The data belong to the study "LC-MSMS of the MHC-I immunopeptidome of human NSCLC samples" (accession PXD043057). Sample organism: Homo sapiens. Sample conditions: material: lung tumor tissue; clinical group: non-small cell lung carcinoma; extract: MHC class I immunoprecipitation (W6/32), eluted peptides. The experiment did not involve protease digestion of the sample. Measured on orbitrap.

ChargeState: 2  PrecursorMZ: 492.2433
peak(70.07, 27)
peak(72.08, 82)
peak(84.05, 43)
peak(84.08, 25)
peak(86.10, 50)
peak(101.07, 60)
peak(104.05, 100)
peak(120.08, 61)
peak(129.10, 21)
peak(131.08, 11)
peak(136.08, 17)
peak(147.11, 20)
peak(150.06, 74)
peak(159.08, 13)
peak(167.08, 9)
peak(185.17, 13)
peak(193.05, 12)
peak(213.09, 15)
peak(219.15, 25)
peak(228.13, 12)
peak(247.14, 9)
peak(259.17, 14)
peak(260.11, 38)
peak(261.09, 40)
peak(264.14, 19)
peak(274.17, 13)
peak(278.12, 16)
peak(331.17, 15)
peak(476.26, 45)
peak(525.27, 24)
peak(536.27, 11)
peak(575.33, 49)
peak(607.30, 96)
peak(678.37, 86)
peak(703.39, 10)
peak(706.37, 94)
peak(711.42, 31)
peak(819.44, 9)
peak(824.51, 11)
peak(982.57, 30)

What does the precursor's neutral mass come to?
982.472 Da [(m/z − 1.00728) × 2].

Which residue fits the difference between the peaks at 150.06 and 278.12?
Delta = 128.06; match: glutamine (Q) (residue mass 128.06).

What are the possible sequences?
MPVHAAVQM [very high]

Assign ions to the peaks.
70.07: imm P | 72.08: imm V | 84.05: imm Q-NH3 | 101.07: imm Q | 104.05: imm M | 150.06: y1 | 260.11: y2-H2O | 261.09: y2-NH3 | 278.12: y2 | 476.26: int(PVHAA) | 536.27: b5 | 575.33: int(PVHAAV) | 607.30: b6 | 706.37: b7

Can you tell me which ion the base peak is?
mz=104.05; ion=imm M; description=the immonium ion of methionine

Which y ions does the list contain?
y1 and y2.

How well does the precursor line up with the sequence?
m/z (calc) = 492.2437; error = -0.8 ppm.